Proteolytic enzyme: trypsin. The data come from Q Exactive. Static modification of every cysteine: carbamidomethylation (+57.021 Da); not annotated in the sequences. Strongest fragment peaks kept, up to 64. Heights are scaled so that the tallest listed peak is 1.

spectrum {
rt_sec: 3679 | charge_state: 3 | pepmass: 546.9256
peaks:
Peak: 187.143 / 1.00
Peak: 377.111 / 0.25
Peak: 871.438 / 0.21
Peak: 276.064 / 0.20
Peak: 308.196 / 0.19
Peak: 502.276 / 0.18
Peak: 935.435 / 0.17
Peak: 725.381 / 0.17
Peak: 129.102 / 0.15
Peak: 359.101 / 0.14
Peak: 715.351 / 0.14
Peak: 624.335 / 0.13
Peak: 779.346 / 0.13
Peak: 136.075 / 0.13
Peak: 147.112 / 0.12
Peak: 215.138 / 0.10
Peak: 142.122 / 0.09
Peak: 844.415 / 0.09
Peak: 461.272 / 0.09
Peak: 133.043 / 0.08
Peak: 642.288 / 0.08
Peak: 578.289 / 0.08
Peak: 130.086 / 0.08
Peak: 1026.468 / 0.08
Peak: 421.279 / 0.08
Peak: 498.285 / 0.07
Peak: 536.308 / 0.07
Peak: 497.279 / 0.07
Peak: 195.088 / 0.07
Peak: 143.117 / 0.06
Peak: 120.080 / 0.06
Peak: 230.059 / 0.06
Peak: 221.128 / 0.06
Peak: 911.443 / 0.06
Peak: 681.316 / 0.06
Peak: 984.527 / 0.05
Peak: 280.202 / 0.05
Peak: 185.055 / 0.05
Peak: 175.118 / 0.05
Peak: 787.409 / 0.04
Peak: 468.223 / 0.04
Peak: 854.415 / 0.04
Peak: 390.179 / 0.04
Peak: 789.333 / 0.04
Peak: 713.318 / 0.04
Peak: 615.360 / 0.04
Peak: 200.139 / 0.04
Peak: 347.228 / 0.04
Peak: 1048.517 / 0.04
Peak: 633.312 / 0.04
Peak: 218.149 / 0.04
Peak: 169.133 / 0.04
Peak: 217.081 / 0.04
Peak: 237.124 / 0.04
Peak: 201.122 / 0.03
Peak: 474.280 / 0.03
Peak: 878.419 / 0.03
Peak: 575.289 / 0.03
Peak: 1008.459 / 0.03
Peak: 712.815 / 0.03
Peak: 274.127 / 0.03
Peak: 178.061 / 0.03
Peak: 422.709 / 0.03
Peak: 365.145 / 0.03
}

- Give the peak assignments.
  y1 = 147.112, y2 = 218.149, y5 = 642.288, y6 = 779.346, y6++ = 390.179, y7 = 878.419, y8 = 935.435, y8++ = 468.223, y9 = 1048.517, y10++ = 575.289, y12++ = 712.815, b2 = 215.138, y1-H2O = 129.102, y1-NH3 = 130.086, y2-H2O = 200.139, y2-NH3 = 201.122, y5-CH4SO = 578.289, y6-CH4SO = 715.351, y8-CH4SO = 871.438, y9-CH4SO = 984.527, a2 = 187.143, internal CDT-H2O = 359.101, internal CDT = 377.111, imm(C(cam)) = 133.043, imm(Y) = 136.075, y12++ 13C = 713.318

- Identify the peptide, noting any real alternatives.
  TICDTIGVHNM(ox)YAK (99%)

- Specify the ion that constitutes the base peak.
  The identity of the m/z 187.143 peak is a2: the first 2 residues (TI), charge 1+, minus CO.

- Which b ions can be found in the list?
  b2.